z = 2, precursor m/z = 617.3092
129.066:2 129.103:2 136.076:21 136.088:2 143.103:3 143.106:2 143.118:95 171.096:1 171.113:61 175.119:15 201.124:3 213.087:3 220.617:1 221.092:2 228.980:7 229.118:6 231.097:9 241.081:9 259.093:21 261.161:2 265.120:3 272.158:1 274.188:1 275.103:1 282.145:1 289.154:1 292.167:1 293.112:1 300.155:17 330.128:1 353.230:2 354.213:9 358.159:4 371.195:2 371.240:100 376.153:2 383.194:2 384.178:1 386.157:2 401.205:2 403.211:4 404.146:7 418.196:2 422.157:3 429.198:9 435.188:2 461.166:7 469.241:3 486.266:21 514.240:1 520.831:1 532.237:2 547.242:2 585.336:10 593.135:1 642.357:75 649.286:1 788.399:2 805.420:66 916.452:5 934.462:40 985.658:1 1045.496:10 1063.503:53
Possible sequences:
#1 AVEEYGVDPVR - 99%
PTMs: none
Molecular formula: C54H84N14O19
Calculated mass: 1232.6037 Da
Intensity explained: 93%
Bond coverage: 9 of 10
Fragment assignments: imm Y at 136.08 | a2 at 143.12 | b2 at 171.11 | y1 at 175.12 | int(VE-28) at 201.12 | int(DP) at 213.09 | int(YG) at 221.09 | int(VE) at 229.12 | int(EE-28) at 231.10 | int(EE-18) at 241.08 | int(EE) at 259.09 | int(EY-28) at 265.12 | a3 at 272.16 | y2 at 274.19 | int(EY-18) at 275.10 | b3-18 at 282.15 | int(EY) at 293.11 | b3 at 300.16 | y3-18 at 353.23 | y3-17 at 354.21 | int(VEE) at 358.16 | y3 at 371.24 | a4 at 401.21 | y7^2+ at 403.21 | int(EEY-18) at 404.15 | int(EEY) at 422.16 | b4 at 429.20 | int(YGVD) at 435.19 | y4-17 at 469.24 | y4 at 486.27 | y5 at 585.34 | y6 at 642.36 | b6 at 649.29 | y7-17 at 788.40 | y7 at 805.42 | y8-18 at 916.45 | y8 at 934.46 | y9-18 at 1045.50 | y9 at 1063.50

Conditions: Experimental condition: organism: Metallosphaera javensis; material: whole cells; treatment: none (host monoculture). Digestion of the proteins employed trypsin. Instrument: Orbitrap Exploris 480, HCD.